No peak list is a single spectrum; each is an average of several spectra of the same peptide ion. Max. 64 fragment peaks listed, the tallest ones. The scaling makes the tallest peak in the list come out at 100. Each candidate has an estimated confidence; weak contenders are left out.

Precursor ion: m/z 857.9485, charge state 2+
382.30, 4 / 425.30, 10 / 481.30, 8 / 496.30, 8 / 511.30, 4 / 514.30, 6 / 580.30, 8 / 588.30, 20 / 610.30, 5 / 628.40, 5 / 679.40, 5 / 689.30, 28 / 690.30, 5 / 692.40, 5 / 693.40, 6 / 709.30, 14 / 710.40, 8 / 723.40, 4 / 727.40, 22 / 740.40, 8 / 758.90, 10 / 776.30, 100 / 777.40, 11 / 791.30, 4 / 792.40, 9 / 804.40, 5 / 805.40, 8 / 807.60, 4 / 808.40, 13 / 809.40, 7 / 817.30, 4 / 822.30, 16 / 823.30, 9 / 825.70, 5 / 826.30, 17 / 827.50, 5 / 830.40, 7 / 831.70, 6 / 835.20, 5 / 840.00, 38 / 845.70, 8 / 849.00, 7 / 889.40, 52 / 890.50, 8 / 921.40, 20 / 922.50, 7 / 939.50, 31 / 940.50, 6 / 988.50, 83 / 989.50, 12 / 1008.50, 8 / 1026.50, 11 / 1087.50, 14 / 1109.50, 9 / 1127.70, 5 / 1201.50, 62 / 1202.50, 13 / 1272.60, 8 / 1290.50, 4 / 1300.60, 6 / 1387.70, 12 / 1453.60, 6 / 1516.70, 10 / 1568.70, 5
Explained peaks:
y3 425.30
y4 588.30
y5 689.30
y6 776.30
y7 889.40
y8 988.50
y9 1087.50
y10 1201.50
y11 1300.60
y12 1387.70
y13 1516.70
y13++ 758.90
b5 514.30
b6 628.40
b7 727.40
b8 826.30
b9 939.50
b10 1026.50
b11 1127.70
b13 1453.60
b14 1568.70
b5-H2O 496.30
b6-H2O 610.30
b7-H2O 709.30
b10-H2O 1008.50
b11-H2O 1109.50
b12-H2O 1272.60
b8-H2O or y14++ 808.40
precursor-H2O++ 849.00
y5 isotope 690.30
y6 isotope 777.40
y7 isotope 890.50
b9 isotope 940.50
y8 isotope 989.50
y10 isotope 1202.50
ID: VVESVNVVISTYYDK, very high
PTMs: none | Species: Schizosaccharomyces pombe | Order not fixed by the main ion series: none

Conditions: The sample is from Schizosaccharomyces pombe. Ion dissociation was performed by CID. The fragment scans are low resolution (about ±0.5 m/z).